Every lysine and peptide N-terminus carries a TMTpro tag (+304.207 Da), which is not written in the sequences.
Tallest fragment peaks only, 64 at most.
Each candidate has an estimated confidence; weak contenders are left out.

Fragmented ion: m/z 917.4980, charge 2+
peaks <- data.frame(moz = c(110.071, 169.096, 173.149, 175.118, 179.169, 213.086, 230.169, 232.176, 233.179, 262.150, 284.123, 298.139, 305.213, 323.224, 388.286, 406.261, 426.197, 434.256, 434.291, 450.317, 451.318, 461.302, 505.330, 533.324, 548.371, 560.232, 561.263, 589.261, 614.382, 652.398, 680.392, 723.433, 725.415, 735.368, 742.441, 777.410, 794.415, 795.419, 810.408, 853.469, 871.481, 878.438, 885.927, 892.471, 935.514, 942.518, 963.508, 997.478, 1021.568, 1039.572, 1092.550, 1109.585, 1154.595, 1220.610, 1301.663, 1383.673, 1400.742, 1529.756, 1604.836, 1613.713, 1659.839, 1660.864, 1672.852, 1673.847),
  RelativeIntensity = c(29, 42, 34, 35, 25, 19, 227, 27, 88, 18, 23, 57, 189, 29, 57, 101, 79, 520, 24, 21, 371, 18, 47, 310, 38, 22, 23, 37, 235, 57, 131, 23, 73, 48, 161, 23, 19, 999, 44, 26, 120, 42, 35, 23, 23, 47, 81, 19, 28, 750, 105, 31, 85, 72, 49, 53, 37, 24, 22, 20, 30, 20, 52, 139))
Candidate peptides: {"EVFDPAEQYK": "99%"}
PTMs: only the fixed ones
Elemental formula: C72[13C]14H130N14[15N]4O25
Calculated monoisotopic mass: 1832.9806 Da
Error: +0.5 ppm
Cleavages seen: 9 of 9
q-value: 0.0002
Source protein: Caspase-6 (Casp6, O08738)
Taxon: Mus musculus
Precursor neutral mass: 1832.981 Da
Fragment matches:
169.096 internal PA
213.086 internal DP
284.123 internal DPA
298.139 internal PAE
305.213 tag ion
406.261 a1
426.197 internal PAEQ
434.256 b1
434.291 y1-NH3
451.318 y1
505.330 a2
533.324 b2
589.261 internal PAEQY
614.382 y2
652.398 a3
680.392 b3
725.415 y3-NH3
742.441 y3
777.410 b4-H2O
795.419 b4
853.469 y4-H2O
871.481 y4
892.471 b5
935.514 a6
942.518 y5
963.508 b6
1021.568 y6-H2O
1039.572 y6
1092.550 b7
1154.595 y7
1220.610 b8
1301.663 y8
1383.673 b9
1400.742 y9

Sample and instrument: The sample analysed here came from Mus musculus. enzyme=trypsin. Acquisition was done on Orbitrap Fusion Lumos.